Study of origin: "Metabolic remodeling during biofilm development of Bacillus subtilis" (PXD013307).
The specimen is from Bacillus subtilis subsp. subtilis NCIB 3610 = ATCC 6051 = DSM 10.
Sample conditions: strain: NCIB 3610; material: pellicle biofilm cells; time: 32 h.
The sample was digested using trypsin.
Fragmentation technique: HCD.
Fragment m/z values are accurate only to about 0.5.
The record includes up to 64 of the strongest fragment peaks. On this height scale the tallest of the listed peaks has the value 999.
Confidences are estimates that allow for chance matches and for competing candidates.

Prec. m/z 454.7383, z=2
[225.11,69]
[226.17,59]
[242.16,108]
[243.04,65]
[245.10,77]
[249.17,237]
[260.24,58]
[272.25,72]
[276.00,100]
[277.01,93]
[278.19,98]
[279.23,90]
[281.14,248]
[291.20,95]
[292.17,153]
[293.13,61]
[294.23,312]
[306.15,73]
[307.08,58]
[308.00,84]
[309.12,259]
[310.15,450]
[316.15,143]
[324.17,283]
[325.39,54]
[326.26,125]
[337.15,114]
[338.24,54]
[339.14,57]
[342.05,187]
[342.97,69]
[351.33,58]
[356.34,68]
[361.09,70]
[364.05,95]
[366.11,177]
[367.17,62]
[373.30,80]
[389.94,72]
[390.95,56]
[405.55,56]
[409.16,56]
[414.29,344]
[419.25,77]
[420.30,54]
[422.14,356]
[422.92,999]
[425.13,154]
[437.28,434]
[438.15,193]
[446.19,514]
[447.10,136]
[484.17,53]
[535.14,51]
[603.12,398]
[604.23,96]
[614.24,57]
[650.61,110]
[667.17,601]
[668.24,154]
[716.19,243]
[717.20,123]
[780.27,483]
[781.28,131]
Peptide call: KINQM[Oxidation]MK
How sure: moderate, 80%
Also possible: KINQMM[Oxidation]K [very low, 15%]
These differ only in where the modification sits.
Protein match: UPF0154 protein YneF (yneF, P45708)
Protein positions: 59-65
Annotated peaks under the best match:
[225.11,69] <b2-NH3>
[226.17,59] <unknown>
[242.16,108] <b2>
[243.04,65] <unknown>
[245.10,77] <unknown>
[249.17,237] <unknown>
[260.24,58] <unknown>
[272.25,72] <unknown>
[276.00,100] <unknown>
[277.01,93] <unknown>
[278.19,98] <y2>
[279.23,90] <unknown>
[281.14,248] <unknown>
[291.20,95] <unknown>
[292.17,153] <unknown>
[293.13,61] <unknown>
[294.23,312] <unknown>
[306.15,73] <unknown>
[307.08,58] <unknown>
[308.00,84] <unknown>
[309.12,259] <unknown>
[310.15,450] <unknown>
[316.15,143] <unknown>
[324.17,283] <unknown>
[325.39,54] <unknown>
[326.26,125] <unknown>
[337.15,114] <unknown>
[338.24,54] <unknown>
[339.14,57] <b3-NH3>
[342.05,187] <unknown>
[342.97,69] <unknown>
[351.33,58] <unknown>
[356.34,68] <b3>
[361.09,70] <unknown>
[364.05,95] <unknown>
[366.11,177] <unknown>
[367.17,62] <unknown>
[373.30,80] <unknown>
[389.94,72] <unknown>
[390.95,56] <unknown>
[405.55,56] <unknown>
[409.16,56] <unknown>
[414.29,344] <unknown>
[419.25,77] <unknown>
[420.30,54] <unknown>
[422.14,356] <unknown>
[422.92,999] <unknown>
[425.13,154] <y3>
[437.28,434] <unknown>
[438.15,193] <unknown>
[446.19,514] <unknown>
[447.10,136] <unknown>
[484.17,53] <b4>
[535.14,51] <unknown>
[603.12,398] <unknown>
[604.23,96] <unknown>
[614.24,57] <b5-NH3>
[650.61,110] <unknown>
[667.17,601] <y5>
[668.24,154] <y5 isotope>
[716.19,243] <unknown>
[717.20,123] <unknown>
[780.27,483] <y6>
[781.28,131] <y6 isotope>